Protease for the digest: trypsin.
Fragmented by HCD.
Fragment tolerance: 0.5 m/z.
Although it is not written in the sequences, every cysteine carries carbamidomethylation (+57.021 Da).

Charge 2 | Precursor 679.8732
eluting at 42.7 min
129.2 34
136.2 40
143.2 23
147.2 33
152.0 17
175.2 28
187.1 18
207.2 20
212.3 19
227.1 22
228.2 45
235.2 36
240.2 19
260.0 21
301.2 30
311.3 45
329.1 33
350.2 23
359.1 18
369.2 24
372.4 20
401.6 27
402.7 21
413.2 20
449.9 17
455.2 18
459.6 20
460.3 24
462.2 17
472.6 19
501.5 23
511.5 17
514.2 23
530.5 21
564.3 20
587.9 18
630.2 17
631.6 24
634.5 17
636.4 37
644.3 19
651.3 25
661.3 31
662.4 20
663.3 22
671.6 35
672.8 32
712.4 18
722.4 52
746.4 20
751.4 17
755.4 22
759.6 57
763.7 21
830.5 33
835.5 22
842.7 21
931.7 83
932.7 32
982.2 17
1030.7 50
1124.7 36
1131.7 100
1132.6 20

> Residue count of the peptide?
Number of residues: 13.

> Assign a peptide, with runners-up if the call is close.
VQTVTAQTALGNR, 99%

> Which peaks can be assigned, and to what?
1131.7 = y11; 931.7 = y9; 759.6 = y7; 1030.7 = y10; 228.2 = b2; 311.3 = b3-H2O; 830.5 = y8; 329.1 = b3; 932.7 = y9 M+1; 301.2 = a3; 175.2 = y1; 631.6 = y6; 501.5 = a5; 530.5 = y5; 1132.6 = y11 M+1; 459.6 = y4; 511.5 = b5-H2O

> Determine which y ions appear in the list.
y1, y4, y5, y6, y7, y8, y9, y10 and y11.

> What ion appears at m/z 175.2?
m/z 175.2 is labelled y1, which refers to the last residue (R), charge 1+.